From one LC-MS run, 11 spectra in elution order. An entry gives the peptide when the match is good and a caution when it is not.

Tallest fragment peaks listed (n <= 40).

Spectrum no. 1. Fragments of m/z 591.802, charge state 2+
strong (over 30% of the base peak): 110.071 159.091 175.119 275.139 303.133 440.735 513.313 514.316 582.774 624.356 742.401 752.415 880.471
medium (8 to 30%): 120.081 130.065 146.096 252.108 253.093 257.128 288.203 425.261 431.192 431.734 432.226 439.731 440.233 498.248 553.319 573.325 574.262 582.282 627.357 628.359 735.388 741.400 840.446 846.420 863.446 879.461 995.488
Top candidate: (+26.02)-EFQQAQHLR
Est. probability: 0.90
Residues whose order the peaks leave open: E1-F2
Peaks accounted for:
- 175.12: y1
- 288.20: y2
- 425.26: y3
- 553.32: y4
- 624.36: y5
- 752.42: y6
- 880.47: y7
- 303.13: b2
- 431.19: b3
- 735.39: y6-NH3
- 863.45: y7-NH3
- 432.23: y7-NH3²⁺
- 275.14: a2
- 110.07: immonium H
- 120.08: immonium F

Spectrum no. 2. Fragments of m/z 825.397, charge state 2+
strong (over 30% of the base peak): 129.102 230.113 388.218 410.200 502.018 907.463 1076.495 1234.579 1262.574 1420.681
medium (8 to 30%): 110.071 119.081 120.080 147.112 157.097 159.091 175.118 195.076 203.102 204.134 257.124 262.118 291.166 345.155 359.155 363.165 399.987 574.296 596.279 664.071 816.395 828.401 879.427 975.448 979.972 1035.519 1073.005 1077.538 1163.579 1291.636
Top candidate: not identified

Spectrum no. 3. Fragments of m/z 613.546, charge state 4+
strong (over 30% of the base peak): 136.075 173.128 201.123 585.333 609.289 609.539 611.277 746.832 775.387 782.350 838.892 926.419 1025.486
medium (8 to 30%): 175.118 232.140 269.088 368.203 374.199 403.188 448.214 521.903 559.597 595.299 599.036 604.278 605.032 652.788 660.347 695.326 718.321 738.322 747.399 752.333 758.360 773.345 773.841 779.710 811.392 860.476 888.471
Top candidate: NPRPFYLAGNNPQGQVWIEGR with a calcium ion in place of two protons (+37.947 Da); the site is not settled
Est. probability: 0.40
Peaks accounted for:
- 175.12: y1
- 232.14: y2
- 604.28: y10²⁺
- 718.32: y12²⁺
- 746.83: y13²⁺
- 782.35: y14²⁺
- 838.89: y15²⁺
- 779.71: y20³⁺
- 368.20: b3
- 775.39: b6
- 888.47: b7
- 652.79: y11-NH3²⁺
- 738.32: y13-NH3²⁺
- 773.35: y14-H2O²⁺
- 773.84: y14-NH3²⁺
- 595.30: b5-NH3
- 758.36: b6-NH3
- 860.48: a7
- 609.29: precursor-NH3⁴⁺
- 136.08: immonium Y
- 609.54: precursor-NH3⁴⁺ iso1

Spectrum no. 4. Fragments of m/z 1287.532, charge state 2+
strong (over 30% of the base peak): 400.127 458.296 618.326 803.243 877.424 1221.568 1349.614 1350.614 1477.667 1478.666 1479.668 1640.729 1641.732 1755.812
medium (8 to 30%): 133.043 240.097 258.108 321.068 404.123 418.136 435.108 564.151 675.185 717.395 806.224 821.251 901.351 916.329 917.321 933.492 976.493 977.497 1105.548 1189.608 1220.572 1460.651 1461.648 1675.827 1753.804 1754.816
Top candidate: EQC(+57.02)C(+57.02)NELYQEDQ(+0.98)VC(+57.02)VC(+57.02)PTLK
Est. probability: 0.99
Residues whose order the peaks leave open: E1-Q2, C4-E6, P17-K20
Peaks accounted for:
- 458.30: y4
- 618.33: y5
- 717.40: y6
- 877.42: y7
- 976.49: y8
- 1105.55: y9
- 1220.57: y10
- 1349.61: y11
- 1477.67: y12
- 1640.73: y13
- 1753.80: y14
- 258.11: b2
- 418.14: b3
- 821.25: b6
- 1460.65: y12-NH3
- 240.10: b2-H2O
- 400.13: b3-H2O
- 675.19: b5-NH3
- 803.24: b6-H2O
- 916.33: b7-H2O
- 917.32: b7-NH3
- 321.07: internal C(+57.02)C(+57.02)
- 404.12: internal C(+57.02)NE
- 435.11: internal C(+57.02)C(+57.02)N
- 564.15: internal C(+57.02)C(+57.02)NE
- 133.04: immonium C(cam)
- 977.50: y8 iso1
- 1221.57: y10 iso1
- 1350.61: y11 iso1
- 1461.65: y12-NH3 iso1
- 1478.67: y12 iso1
- 1479.67: y12 iso2

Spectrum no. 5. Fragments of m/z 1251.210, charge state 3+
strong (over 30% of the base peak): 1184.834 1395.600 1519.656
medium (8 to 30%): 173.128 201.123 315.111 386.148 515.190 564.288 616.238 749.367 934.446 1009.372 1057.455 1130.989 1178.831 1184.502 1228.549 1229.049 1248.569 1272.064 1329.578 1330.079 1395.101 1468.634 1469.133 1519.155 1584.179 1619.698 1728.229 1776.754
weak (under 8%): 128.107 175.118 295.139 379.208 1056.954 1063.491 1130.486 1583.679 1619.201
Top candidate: no reliable match

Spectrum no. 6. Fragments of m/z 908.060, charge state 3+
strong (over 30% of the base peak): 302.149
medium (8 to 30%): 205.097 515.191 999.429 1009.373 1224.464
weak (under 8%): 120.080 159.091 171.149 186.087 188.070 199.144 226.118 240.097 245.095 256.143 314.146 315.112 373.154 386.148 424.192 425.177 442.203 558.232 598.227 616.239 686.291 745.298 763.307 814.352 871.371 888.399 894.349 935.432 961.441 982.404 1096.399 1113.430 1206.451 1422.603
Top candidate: VVPGC(+57.02)AETFMDSQPM(+15.99)QGQQQGQPW
Est. probability: 0.50
Peaks accounted for:
- 205.10: y1
- 302.15: y2
- 199.14: b2
- 961.44: b9
- 1422.60: b13
- 171.15: a2
- 186.09: internal QG
- 226.12: internal QP
- 245.10: internal PM(+15.99)
- 314.15: internal QGQ
- 315.11: internal PGC(+57.02)
- 373.15: internal QPM(+15.99)
- 386.15: internal PGC(+57.02)A
- 442.20: internal QGQQ
- 515.19: internal PGC(+57.02)AE
- 558.23: internal PM(+15.99)QGQ
- 616.24: internal PGC(+57.02)AET
- 686.29: internal PM(+15.99)QGQQ
- 120.08: immonium F
- 159.09: immonium W

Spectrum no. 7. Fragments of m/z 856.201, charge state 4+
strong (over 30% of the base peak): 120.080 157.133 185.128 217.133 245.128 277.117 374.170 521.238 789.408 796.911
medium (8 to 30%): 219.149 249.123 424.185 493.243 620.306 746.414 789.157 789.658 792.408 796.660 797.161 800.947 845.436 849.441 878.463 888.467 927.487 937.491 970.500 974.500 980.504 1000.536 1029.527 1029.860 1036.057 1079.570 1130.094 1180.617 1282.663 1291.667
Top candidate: IAPFEFVGFTTSAYK(+162.05)NRPQFLVGSNSLLR
Est. probability: 0.30
Peaks accounted for:
- 746.41: y7
- 800.95: y14²⁺
- 185.13: b2
- 157.13: a2
- 120.08: immonium F

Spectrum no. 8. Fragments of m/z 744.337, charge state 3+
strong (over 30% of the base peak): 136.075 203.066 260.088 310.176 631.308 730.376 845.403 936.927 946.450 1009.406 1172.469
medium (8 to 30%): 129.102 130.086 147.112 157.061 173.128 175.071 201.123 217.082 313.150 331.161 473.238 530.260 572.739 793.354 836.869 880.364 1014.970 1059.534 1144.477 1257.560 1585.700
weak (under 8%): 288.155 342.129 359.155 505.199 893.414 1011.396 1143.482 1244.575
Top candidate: SDGVSLSPDEYITDVTGYYK, carrying a sodium ion in place of a proton (+21.982 Da) at an undetermined site
Est. probability: 0.90
Peaks accounted for:
- 147.11: y1
- 310.18: y2
- 473.24: y3
- 530.26: y4
- 631.31: y5
- 730.38: y6
- 845.40: y7
- 946.45: y8
- 1059.53: y9
- 1585.70: y13
- 793.35: y13²⁺
- 836.87: y14²⁺
- 893.41: y15²⁺
- 936.93: y16²⁺
- 1014.97: y18²⁺
- 203.07: b2
- 260.09: b3
- 359.16: b4
- 880.36: b9
- 1009.41: b10
- 1172.47: b11
- 129.10: y1-H2O
- 130.09: y1-NH3
- 175.07: a2
- 331.16: a4
- 1144.48: a11
- 173.13: internal SL-CO
- 201.12: internal SL
- 217.08: internal TD
- 288.16: internal SLS
- 136.08: immonium Y

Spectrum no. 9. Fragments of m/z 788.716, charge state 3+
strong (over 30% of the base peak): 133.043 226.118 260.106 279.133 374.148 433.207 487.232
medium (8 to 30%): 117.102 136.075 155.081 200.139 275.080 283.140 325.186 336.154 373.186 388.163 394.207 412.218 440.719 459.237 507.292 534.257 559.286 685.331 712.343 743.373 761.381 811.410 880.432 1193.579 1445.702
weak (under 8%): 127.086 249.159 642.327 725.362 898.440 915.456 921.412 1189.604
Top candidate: VC(+57.02)NIPQVSIC(+57.02)PFQK(+58.01)TTPGPY
Est. probability: 0.70
Peaks accounted for:
- 279.13: y2
- 336.15: y3
- 433.21: y4
- 534.26: y5
- 1193.58: y10
- 260.11: b2
- 374.15: b3
- 487.23: b4
- 712.34: b6
- 811.41: b7
- 898.44: b8
- 880.43: b8-H2O
- 459.24: a4
- 127.09: internal PG-CO
- 155.08: internal PG
- 226.12: internal PQ
- 275.08: internal C(+57.02)N
- 325.19: internal NIP
- 373.19: internal PFQ
- 388.16: internal C(+57.02)NI
- 412.22: internal PQVS
- 559.29: internal PFQK(+58.01)
- 685.33: internal PQVSIC(+57.02)
- 761.38: internal PFQK(+58.01)TT
- 133.04: immonium C(cam)
- 136.08: immonium Y

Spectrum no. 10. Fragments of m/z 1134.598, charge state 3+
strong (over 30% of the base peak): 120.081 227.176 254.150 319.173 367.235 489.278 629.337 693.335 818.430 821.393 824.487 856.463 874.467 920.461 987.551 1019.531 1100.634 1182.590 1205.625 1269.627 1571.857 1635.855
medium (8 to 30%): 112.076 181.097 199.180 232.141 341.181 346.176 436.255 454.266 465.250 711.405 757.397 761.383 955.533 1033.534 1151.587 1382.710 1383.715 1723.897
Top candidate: LIIEQGGLYLPTFFSSPK(+27.99)ISYVVQGM(+15.99)GISGR
Est. probability: 0.90
Residues whose order the peaks leave open: I3-G7, P11-S16, P17-K18, G25-M26, G27-I28, G30-R31
Peaks accounted for:
- 232.14: y2
- 319.17: y3
- 489.28: y5
- 693.34: y7
- 821.39: y8
- 920.46: y9
- 1019.53: y10
- 1182.59: y11
- 1269.63: y12
- 1382.71: y13
- 1635.86: y15
- 818.43: y15²⁺
- 1151.59: y21²⁺
- 227.18: b2
- 711.41: b7
- 824.49: b8
- 987.55: b9
- 1100.63: b10
- 629.34: y7-CH4SO
- 757.40: y8-CH4SO
- 856.46: y9-CH4SO
- 955.53: y10-CH4SO
- 1205.63: y12-CH4SO
- 1571.86: y15-CH4SO
- 199.18: a2
- 254.15: internal PK(+27.99)
- 341.18: internal SPK(+27.99)
- 346.18: internal PTF
- 367.24: internal PK(+27.99)I
- 454.27: internal SPK(+27.99)I
- 120.08: immonium F
- 1383.72: y13 iso1

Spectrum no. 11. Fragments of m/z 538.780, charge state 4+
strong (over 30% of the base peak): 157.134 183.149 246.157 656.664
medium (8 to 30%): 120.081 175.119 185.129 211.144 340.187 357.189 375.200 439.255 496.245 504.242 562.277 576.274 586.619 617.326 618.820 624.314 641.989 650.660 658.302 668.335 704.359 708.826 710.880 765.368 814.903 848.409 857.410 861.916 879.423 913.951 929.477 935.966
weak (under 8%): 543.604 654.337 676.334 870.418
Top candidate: no reliable match

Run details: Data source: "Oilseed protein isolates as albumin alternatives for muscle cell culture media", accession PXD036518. Recorded for this sample: organism: Brassica napus; material: rapeseed protein isolate; extract: alkaline extraction, acid precipitation, soluble at pH 7.2, ultrafiltration 3 kDa. Enzyme: trypsin. Run on Orbitrap Exploris 480, fragmented with HCD.